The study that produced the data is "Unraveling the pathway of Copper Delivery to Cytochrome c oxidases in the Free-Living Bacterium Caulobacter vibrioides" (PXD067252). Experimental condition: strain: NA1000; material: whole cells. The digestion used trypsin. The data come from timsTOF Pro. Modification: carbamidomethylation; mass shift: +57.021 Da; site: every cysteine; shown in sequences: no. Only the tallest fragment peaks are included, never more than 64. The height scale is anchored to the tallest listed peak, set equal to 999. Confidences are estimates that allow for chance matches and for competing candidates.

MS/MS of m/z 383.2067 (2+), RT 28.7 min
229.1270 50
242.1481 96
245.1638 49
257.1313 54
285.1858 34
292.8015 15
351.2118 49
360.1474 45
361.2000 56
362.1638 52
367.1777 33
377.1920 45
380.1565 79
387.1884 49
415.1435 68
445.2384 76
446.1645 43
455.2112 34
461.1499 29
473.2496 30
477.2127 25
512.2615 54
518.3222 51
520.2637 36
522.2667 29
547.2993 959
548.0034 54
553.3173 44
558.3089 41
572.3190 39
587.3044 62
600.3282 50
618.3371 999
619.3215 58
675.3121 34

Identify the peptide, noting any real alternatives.
* FAGLMAR 99%

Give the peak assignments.
y2-NH3 at 229.1270, AGL internal at 242.1481, y3 at 377.1920, y4-NH3 at 473.2496, b5 at 520.2637, y5 at 547.2993, y6 at 618.3371

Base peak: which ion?
That's y6 at m/z 618.3371, in other words the last 6 residues (AGLMAR), charge 1+.

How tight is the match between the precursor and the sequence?
Calc. m/z 383.2074, error -1.9 ppm.